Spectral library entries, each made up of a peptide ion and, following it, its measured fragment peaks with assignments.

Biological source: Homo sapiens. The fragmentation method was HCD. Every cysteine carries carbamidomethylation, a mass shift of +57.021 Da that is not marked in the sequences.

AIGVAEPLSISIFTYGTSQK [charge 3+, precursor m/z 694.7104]
101.071:6 Q immonium
120.081:100 F immonium
129.102:41 y1-H2O
130.086:6 y1-NH3
136.076:26 Y immonium
143.118:15
147.113:31 y1
157.133:72 a2
159.076:5 internal GT
173.129:21 internal LS-CO
175.119:15
180.102:18
183.113:8 internal LS-H2O
183.149:24 internal PL-CO
185.129:41 b2
198.079:7
201.088:8 internal AE
201.124:19 internal LS
211.144:16 internal PL
221.677:27
228.134:18 internal GVA
233.164:6
237.124:7
242.149:30 b3
258.145:7 y2-NH3
261.126:22
263.139:22
270.147:6
280.164:8 internal PLS-H2O
296.196:6
298.140:7 internal AEP
298.175:14 internal PLS
313.224:19 a4
341.216:7 b4
357.175:16 internal GVAE
362.203:17 y3
393.250:7
428.214:6
463.251:9 y4
480.282:6
508.281:27
520.272:37 y5
522.289:7
541.300:20 b6
592.843:21
601.850:33
602.344:22
610.850:59
676.875:9
683.340:36 y6
753.418:6
784.383:45 y7
791.371:16
794.350:6
854.481:8
913.441:7 y8-H2O
918.491:17
931.448:53 y8
1015.538:27
1016.566:9
1044.540:8 y9
1128.634:7
1131.560:23 y10
1331.694:7 y12
Probability: 99%

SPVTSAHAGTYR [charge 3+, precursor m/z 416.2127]
110.073:35 H immonium
128.108:4
129.104:7
136.077:4 Y immonium
147.115:3
157.099:50 a2
169.135:34 internal PV-CO
171.078:5 internal TS-H2O
173.130:8 internal VT-CO
175.120:14 y1
181.111:4 internal AH-CO
183.115:3 internal VT-H2O
185.094:28 b2
189.089:2 internal TS
197.130:14 internal PV
201.125:7 internal VT
209.105:11 internal AH
242.115:4
257.164:2
266.152:3 b3-H2O
270.147:6
278.127:3 internal SAH-H2O
284.163:4 b3
296.137:5 internal SAH
297.159:12
298.181:4 internal PVT
321.158:3 y2-NH3
332.677:4
338.186:3 y2
341.180:5
352.680:45 y6²⁺
369.191:6
381.198:7
387.203:44 y11³⁺
387.537:48 y11³⁺ M+1
388.200:16 y7²⁺
397.188:7 internal TSAH
399.238:3
430.720:3
431.715:24 y8²⁺
438.238:5
439.237:6 y3
440.232:3
451.222:3
456.249:5 internal PVTSA
464.229:3
468.223:4
470.250:3
473.234:10 y9-H2O²⁺
482.240:100 y9²⁺
487.234:3
496.256:54 y4
514.263:3
522.770:7 y10-H2O²⁺
523.270:8 y10-H2O²⁺ M+1
525.269:4 b6-H2O
531.775:50 y10²⁺
567.293:83 y5
580.304:8 y11²⁺
704.352:26 y6
733.374:3 b8-H2O
775.391:11 y7
862.422:20 y8
963.471:11 y9
Probability: 99%